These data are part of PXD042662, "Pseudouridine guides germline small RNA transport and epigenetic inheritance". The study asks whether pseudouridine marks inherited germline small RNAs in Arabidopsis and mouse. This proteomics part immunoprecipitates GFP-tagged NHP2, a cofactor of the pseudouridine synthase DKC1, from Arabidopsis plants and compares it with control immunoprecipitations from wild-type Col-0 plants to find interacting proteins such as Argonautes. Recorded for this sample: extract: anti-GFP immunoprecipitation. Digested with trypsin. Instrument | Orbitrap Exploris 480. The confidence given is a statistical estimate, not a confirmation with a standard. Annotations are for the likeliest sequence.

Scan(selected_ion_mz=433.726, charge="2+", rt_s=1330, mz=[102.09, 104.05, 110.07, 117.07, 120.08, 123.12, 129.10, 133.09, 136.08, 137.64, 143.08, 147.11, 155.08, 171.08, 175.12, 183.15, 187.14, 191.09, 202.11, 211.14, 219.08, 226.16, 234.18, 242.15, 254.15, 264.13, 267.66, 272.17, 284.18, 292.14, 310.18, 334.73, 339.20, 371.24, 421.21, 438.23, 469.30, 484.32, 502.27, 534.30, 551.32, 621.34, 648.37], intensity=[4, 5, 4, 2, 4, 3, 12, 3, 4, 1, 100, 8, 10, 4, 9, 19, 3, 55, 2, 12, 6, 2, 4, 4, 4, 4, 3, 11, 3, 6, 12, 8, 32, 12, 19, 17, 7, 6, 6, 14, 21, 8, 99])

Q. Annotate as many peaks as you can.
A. 104.05 = M immonium | 129.10 = y1-H2O | 136.08 = Y immonium | 147.11 = y1 | 183.15 = internal PI-CO | 191.09 = a2 | 211.14 = internal PI | 219.08 = b2 | 242.15 = internal IQ | 310.18 = y2 | 339.20 = internal PIQ | 421.21 = y3-NH3 | 438.23 = y3 | 502.27 = internal PIQY | 551.32 = y4 | 648.37 = y5

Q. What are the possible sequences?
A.
  SMPIQYK (prob. 0.98)

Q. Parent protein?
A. Aminomethyltransferase, mitochondrial (GDCST, O65396), residues 59 to 65 (other genes whose proteins hold it: 1).

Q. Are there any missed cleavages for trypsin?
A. Zero missed sites.

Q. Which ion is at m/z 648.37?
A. At m/z 648.37: y5, corresponding to the last 5 residues (PIQYK), charge 1+.